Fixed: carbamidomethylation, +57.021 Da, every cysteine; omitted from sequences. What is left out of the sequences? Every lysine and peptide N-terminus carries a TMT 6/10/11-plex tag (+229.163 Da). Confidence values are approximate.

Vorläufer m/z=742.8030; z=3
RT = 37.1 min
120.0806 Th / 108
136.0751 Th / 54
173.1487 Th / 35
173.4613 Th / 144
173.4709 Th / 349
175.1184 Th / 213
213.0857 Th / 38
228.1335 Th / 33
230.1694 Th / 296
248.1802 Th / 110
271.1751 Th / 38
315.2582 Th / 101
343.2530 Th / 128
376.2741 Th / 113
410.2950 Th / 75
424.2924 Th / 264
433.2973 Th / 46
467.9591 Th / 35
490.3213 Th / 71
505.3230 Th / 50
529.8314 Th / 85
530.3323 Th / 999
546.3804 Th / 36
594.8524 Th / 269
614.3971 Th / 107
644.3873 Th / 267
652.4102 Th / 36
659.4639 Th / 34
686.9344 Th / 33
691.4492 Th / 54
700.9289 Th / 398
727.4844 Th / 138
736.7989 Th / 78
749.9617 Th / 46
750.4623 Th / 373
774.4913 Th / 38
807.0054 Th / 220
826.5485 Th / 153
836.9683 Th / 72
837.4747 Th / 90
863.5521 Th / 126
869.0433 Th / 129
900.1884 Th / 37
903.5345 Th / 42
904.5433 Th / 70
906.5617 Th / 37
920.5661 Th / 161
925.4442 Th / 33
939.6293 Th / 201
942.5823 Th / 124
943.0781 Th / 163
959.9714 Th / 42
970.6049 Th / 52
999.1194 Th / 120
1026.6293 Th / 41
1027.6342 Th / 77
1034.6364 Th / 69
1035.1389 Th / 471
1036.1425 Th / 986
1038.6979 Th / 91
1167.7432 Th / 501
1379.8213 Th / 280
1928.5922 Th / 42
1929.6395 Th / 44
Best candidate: LFKPDEVLVLLNVLR - 0.99
PTMs: only the fixed ones | Monoisotopic mass: 2225.3917 Da | Error: -2.0 ppm | Bond coverage: 12 of 14 | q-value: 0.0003 | Protein: Uncharacterized protein CTHT_0071780 (CTHT_0071780, P0CT47) | Organism: Chaetomium thermophilum | Order not fixed by the main ion series: P4-D5, V13-L14
Annotation: 120.0806 is Imm-F, 175.1184 is y1, 213.0857 is int. PD, 228.1335 is int. LN, 230.1694 is intact tag, 271.1751 is y2-NH3, 315.2582 is a1, 343.2530 is b1, 424.2924 is b3++, 490.3213 is b2, 530.3323 is b5++, 594.8524 is b6++, 614.3971 is y5, 644.3873 is b7++, 700.9289 is b8++, 727.4844 is y6, 736.7989 is parent-H2O+++, 750.4623 is b9++, 807.0054 is b10++, 826.5485 is y7, 863.5521 is b11++, 869.0433 is y13++, 920.5661 is b12++, 939.6293 is y8, 942.5823 is y14++, 943.0781 is y14++ iso1, 1038.6979 is y9, 1167.7432 is y10, 1379.8213 is y12

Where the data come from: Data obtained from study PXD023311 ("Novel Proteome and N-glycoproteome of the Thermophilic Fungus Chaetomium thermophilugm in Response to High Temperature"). Taxonomy: Thermochaetoides thermophila. The sample: strain: CGMCC 3.17990; material: mycelium; medium: CCM medium; time: 3 days growth; temperature: 30, 50 and 55 °C mixed in one TMT set; fraction: 17. Enzymatic digestion was performed using trypsin. Spectra from Q Exactive Plus, fragmentation method HCD.